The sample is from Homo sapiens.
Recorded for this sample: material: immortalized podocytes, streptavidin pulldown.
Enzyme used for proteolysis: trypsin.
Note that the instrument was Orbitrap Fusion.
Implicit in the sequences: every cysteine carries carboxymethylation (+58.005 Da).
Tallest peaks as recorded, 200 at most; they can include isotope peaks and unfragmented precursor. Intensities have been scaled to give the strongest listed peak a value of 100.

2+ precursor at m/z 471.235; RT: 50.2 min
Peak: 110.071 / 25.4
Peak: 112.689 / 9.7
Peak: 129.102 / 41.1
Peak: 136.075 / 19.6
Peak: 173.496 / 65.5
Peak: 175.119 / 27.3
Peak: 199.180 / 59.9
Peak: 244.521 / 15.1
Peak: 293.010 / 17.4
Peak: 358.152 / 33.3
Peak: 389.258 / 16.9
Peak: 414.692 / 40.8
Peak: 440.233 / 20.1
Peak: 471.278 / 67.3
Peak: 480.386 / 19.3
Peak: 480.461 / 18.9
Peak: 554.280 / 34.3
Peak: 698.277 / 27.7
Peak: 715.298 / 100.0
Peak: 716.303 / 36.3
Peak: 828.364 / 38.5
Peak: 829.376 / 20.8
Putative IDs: {"ILCNHQR": "99%"}
PTMs: only the fixed ones | Chemical formula: C38H64N14O12S | Theoretical neutral mass: 940.4549 Da | Observed mass: 940.455 Da | Specificity: one end was not made by the enzyme | Order taken from the database: H5-Q6
Ion assignments: 175.119 (y1), 440.233 (y3), 554.280 (y4), 715.298 (y5), 358.152 (y5 2+), 828.364 (y6), 414.692 (y6 2+), 698.277 (y5-NH3), 199.180 (a2), 110.071 (immonium H), 716.303 (y5 13C)